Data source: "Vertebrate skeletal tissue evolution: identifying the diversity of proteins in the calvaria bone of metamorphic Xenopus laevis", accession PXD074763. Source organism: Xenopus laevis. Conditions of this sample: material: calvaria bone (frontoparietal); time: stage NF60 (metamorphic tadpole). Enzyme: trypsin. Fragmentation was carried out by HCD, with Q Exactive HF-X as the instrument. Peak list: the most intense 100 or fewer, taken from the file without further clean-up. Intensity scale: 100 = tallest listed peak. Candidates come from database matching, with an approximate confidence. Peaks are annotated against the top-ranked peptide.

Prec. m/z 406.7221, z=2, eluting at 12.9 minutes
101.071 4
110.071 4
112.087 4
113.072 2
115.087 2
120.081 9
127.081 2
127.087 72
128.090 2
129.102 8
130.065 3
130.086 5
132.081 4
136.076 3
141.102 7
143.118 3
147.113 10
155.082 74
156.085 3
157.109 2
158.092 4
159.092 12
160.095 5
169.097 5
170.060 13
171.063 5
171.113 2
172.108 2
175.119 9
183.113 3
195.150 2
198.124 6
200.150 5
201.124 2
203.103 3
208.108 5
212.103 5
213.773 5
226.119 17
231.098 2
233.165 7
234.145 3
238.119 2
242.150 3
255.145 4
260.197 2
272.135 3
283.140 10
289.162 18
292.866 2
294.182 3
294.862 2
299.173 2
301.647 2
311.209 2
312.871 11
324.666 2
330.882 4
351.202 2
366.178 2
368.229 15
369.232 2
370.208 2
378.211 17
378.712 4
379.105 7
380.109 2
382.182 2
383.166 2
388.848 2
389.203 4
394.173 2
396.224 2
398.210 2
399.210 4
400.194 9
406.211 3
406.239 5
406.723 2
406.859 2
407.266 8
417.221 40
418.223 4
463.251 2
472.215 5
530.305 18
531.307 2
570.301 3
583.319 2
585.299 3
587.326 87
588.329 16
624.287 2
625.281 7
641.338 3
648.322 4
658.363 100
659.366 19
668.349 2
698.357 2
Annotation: immonium Q = 101.071; immonium R-NH3 = 112.087; a2 = 127.087; a2 isotope = 128.090; int. PA-CO = 141.102; int. GI-CO = 143.118; b2 = 155.082; b2 isotope = 156.085; y1-H2O = 157.109; y1-NH3 = 158.092; int. PA = 169.097; int. GI = 171.113; y1 = 175.119; a3 = 198.124; b3-H2O = 208.108; b3 = 226.119; int. IQ = 242.150; a4 = 255.145; y3-NH3 = 272.135; b4 = 283.140; y3 = 289.162; int. GIQ = 299.173; a5 = 368.229; a5 isotope = 369.232; int. AGIQ = 370.208; y8²⁺ = 378.211; y8²⁺ isotope = 378.712; b5 = 396.224; precursor-NH3²⁺ = 398.210; y4-H2O = 399.210; y4-NH3 = 400.194; precursor²⁺ = 406.723; y4 = 417.221; y4 isotope = 418.223; y5 = 530.305; y5 isotope = 531.307; y6-NH3 = 570.301; y6 = 587.326; y6 isotope = 588.329; y7-NH3 = 641.338; y7 = 658.363; y7 isotope = 659.366
Ranking:
- GPAGIQGGR (very strong)
Mods: none; Formula: C33H57N13O11; Calculated monoisotopic mass: 811.4300 Da; Bonds covered: 7 of 8; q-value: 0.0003; Organism: Xenopus laevis; Precursor neutral mass: 811.430 Da; Order taken from the database: none